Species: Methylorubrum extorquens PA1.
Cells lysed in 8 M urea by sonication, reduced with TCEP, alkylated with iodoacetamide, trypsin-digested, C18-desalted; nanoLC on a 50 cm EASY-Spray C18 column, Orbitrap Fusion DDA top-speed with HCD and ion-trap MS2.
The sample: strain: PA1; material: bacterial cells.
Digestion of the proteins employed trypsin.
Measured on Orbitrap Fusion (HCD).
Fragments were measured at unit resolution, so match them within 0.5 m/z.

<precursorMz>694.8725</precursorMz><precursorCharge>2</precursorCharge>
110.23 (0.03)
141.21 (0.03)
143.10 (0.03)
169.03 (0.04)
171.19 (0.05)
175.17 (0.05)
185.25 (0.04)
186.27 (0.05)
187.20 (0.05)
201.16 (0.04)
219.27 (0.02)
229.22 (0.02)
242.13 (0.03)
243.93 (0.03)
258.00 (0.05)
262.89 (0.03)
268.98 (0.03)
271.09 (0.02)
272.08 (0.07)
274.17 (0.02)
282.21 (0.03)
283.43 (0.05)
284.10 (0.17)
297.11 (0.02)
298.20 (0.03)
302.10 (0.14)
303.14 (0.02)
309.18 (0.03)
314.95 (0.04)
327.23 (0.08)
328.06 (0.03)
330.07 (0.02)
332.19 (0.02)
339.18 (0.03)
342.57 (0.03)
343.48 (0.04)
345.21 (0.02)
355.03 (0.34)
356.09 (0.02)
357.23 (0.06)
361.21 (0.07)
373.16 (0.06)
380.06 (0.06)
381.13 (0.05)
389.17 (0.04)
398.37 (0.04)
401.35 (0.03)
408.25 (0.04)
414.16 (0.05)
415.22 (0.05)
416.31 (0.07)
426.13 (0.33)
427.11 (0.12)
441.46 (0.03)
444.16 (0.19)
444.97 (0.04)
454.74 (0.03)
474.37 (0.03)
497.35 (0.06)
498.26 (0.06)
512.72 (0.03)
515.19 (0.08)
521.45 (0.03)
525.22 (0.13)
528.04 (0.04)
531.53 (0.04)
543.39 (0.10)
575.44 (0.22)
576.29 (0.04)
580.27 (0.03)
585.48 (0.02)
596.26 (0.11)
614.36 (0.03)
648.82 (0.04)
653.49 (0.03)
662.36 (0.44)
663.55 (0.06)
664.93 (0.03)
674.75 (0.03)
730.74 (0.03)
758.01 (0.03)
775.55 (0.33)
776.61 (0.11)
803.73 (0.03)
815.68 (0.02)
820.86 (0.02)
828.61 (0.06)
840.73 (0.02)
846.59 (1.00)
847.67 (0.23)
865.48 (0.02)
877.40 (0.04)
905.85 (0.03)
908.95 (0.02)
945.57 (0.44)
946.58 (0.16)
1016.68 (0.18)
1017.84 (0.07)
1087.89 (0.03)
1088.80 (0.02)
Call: EGDAAVALSTLSVR (confidence 99%)
Mods: none; Molecular formula: C58H101N17O22; Monoisotopic mass: 1387.7307 Da; Error: -0.2 ppm; Intensity explained: 70%; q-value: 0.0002
Peaks accounted for: 175.17: y1, 361.21: y3, 474.37: y4, 575.44: y5, 662.36: y6, 775.55: y7, 846.59: y8, 945.57: y9, 1016.68: y10, 187.20: b2, 302.10: b3, 373.16: b4, 444.16: b5, 543.39: b6, 614.36: b7, 828.61: y8-H2O, 169.03: b2-H2O, 284.10: b3-H2O, 355.03: b4-H2O, 426.13: b5-H2O, 525.22: b6-H2O, 596.26: b7-H2O, 345.21: a4, 515.19: a6, 356.09: b4-H2O 13C, 427.11: b5-H2O 13C, 444.97: b5 13C, 576.29: y5 13C, 663.55: y6 13C, 776.61: y7 13C, 847.67: y8 13C, 946.58: y9 13C, 1017.84: y10 13C